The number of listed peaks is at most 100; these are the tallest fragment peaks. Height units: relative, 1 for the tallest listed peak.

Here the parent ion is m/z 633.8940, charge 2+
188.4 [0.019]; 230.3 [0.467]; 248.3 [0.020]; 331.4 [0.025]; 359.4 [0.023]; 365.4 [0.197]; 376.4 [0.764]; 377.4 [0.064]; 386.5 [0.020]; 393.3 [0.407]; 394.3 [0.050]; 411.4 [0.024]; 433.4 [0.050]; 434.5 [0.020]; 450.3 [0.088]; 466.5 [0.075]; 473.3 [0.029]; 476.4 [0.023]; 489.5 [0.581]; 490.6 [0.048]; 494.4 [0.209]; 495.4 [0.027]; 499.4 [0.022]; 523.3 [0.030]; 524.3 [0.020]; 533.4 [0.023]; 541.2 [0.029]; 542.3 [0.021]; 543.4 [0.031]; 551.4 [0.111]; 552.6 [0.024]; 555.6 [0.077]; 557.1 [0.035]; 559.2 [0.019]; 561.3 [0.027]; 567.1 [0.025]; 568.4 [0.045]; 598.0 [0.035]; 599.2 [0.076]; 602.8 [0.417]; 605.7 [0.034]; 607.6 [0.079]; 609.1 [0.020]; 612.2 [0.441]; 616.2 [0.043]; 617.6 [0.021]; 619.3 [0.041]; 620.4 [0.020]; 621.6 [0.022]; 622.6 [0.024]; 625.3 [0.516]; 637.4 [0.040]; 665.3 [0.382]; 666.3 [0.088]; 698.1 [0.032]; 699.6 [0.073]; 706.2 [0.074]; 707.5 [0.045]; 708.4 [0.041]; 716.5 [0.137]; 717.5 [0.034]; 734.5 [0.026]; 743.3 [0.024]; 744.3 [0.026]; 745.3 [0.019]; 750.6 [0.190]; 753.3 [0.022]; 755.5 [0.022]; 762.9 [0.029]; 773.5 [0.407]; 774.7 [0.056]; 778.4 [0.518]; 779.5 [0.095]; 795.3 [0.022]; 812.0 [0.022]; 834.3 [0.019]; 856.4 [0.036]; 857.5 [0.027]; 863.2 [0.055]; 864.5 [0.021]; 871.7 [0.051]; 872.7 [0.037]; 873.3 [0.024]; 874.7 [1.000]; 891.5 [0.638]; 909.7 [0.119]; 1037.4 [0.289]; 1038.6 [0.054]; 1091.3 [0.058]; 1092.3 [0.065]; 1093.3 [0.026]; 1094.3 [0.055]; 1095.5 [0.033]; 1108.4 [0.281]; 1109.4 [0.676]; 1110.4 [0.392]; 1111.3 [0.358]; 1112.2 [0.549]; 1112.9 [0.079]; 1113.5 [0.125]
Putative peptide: [+229.1629]-YTGNIIK[+229.1629]
Confidence in the match: 0.99
Calculated mass: 1265.7749 Da
Intensity explained: 55%
Cleavages seen: 6 of 6
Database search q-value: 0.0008
Protein match: Serine palmitoyltransferase 2 (SPTLC2, O15270)
Position in protein: 162-168
Taxon: Homo sapiens
Measured neutral mass: 1265.773 Da
Stretches of unproven order: none
Fragment matches:
a1 365.4
y1 376.4
y1 13C 377.4
b1 393.3
b1 13C 394.3
a2 466.5
b2-18 476.4
y2 489.5
y2 13C 490.6
b2 494.4
b2 13C 495.4
a3 523.3
b3-18 533.4
b3 551.4
b3 13C 552.6
y3 602.8
precursor-18(2+) 625.3
b4 665.3
b4 13C 666.3
y4-17 699.6
y4 716.5
y4 13C 717.5
a5 750.6
y5 773.5
b5 778.4
b5 13C 779.5
y6 874.7
b6 891.5

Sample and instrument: Sampled organism(s): Homo sapiens. Sample details: run type: fraction series; material: hiPSC-derived pancreatic endocrine cells and adult pancreatic islets (mixed in TMT pool); extract: basic pH reversed-phase peptide fraction. Enzymatic digestion was performed using trypsin. Which instrument and fragmentation? Orbitrap Fusion and CID. Fragment tolerance: 0.5 m/z.